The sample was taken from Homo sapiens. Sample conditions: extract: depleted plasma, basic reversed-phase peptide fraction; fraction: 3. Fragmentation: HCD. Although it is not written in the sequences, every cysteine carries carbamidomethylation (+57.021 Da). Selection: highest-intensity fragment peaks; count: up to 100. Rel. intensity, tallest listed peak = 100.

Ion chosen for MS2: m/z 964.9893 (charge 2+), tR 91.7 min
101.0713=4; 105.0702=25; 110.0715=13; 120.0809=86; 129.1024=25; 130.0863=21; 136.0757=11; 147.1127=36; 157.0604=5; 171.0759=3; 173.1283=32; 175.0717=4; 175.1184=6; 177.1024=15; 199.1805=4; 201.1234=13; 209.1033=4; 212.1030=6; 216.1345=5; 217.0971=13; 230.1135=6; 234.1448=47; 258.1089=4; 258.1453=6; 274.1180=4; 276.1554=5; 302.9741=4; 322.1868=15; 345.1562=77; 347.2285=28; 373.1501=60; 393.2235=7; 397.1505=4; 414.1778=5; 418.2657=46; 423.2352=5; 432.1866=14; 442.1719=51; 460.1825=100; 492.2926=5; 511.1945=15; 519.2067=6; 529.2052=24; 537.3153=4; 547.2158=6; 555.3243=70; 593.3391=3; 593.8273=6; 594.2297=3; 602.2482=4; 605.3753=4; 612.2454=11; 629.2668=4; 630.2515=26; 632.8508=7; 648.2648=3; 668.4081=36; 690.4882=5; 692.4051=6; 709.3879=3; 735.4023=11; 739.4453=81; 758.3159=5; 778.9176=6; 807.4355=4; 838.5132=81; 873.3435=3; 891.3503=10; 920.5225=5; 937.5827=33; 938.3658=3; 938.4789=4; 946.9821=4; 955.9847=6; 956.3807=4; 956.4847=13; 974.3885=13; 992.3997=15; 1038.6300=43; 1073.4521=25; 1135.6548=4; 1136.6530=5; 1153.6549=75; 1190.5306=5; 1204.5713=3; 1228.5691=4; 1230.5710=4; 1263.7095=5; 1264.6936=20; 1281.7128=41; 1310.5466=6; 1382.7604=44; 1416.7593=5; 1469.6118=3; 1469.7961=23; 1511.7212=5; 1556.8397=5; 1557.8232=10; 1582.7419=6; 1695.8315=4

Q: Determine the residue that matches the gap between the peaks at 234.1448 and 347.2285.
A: The gap is 113.0837, which matches leucine or isoleucine (L/I), residue mass 113.0841.

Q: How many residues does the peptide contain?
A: It contains 19 residues.

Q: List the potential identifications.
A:
1. [-17.0265]-QGGFSSTQDTVVALHALSK, probability 99%

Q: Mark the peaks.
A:
460.18 → b5
120.08 → F immonium
838.51 → y8
739.45 → y7
345.16 → a4
1153.65 → y11
555.32 → y5
373.15 → b4
442.17 → b5-H2O
234.14 → y2
418.27 → y4
1382.76 → y13
1038.63 → y10
1281.71 → y12
668.41 → y6
147.11 → y1
937.58 → y9
173.13 → int(TV-CO)
347.23 → y3
630.25 → b7-H2O
1073.45 → b11-H2O
129.10 → y1-H2O
529.21 → b6-H2O
1469.80 → y14
130.09 → y1-NH3
1264.69 → y12-NH3
992.40 → b10
322.19 → int(ALH)
432.19 → a5
201.12 → int(TV)
110.07 → H immonium
956.48 → prec-H2O++ isotope
974.39 → b10-H2O
735.40 → y14++
891.35 → b9
632.85 → y12-NH3++
393.22 → int(ALHA)
212.10 → int(TQ-H2O)
955.98 → prec-H2O++
1582.74 → b16
230.11 → int(TQ)
778.92 → y15++
547.22 → b6
157.06 → int(SS-H2O)
1263.71 → y12-H2O
758.32 → b8-H2O
1136.65 → y11-H2O isotope
1190.53 → b12
1556.84 → y15
216.13 → y2-H2O
1511.72 → b15
209.10 → int(HA)
537.32 → y5-H2O
101.07 → Q immonium
175.07 → int(SS)
1135.65 → y11-H2O
1695.83 → b17
873.34 → b9-H2O
648.26 → b7

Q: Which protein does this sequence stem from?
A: Alpha-2-macroglobulin (A2M, P01023), residues 1245 to 1263.

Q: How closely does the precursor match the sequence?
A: Against the calculated m/z of 964.9893, the error is 0.0 ppm.